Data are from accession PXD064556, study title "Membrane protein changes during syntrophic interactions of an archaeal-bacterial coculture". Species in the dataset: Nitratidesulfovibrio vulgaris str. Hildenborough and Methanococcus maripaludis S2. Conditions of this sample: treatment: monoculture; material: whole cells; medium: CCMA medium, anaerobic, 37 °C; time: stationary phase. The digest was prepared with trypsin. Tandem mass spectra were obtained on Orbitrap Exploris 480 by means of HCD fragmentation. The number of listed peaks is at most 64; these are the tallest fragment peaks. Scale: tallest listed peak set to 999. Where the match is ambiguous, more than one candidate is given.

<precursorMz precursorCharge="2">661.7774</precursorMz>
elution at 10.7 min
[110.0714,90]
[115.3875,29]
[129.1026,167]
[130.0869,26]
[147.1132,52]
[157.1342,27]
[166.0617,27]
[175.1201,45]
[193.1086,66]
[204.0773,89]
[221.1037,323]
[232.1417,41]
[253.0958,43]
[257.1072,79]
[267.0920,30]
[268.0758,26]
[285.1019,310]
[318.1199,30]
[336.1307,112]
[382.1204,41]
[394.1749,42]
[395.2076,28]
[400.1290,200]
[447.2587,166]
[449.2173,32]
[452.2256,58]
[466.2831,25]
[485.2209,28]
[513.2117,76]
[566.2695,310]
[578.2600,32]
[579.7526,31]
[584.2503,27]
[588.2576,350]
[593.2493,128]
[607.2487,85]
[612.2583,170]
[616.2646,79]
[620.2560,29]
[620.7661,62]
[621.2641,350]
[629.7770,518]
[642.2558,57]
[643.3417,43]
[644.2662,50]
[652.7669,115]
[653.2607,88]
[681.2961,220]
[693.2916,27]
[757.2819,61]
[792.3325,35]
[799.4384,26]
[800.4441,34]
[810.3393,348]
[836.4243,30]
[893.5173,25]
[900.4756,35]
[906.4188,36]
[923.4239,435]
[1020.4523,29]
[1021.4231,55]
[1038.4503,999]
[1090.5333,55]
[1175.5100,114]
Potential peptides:
#1 M[+15.9949]HDLEDNGYGR - almost certain
Chemical formula: C53H79N17O21S | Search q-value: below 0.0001 | Organism: Methanococcus maripaludis | Observed mass: 1321.540 Da
Interpreted peaks: 110.0714 is immonium H, 175.1201 is y1, 221.1037 is b2-CH4SO, 232.1417 is y2, 253.0958 is internal HD, 257.1072 is a2, 267.0920 is b2-H2O, 285.1019 is b2, 336.1307 is b3-CH4SO, 382.1204 is b3-H2O, 395.2076 is y3, 400.1290 is b3, 449.2173 is b4-CH4SO, 452.2256 is y4, 485.2209 is a4, 513.2117 is b4, 566.2695 is y5, 578.2600 is b5-CH4SO, 588.2576 is y10++, 629.7770 is precursor-CH4SO++, 642.2558 is b5, 652.7669 is precursor-H2O++, 653.2607 is precursor-NH3++, 681.2961 is y6, 757.2819 is b6, 792.3325 is y7-H2O, 810.3393 is y7, 923.4239 is y8, 1021.4231 is y9-NH3, 1038.4503 is y9, 1175.5100 is y10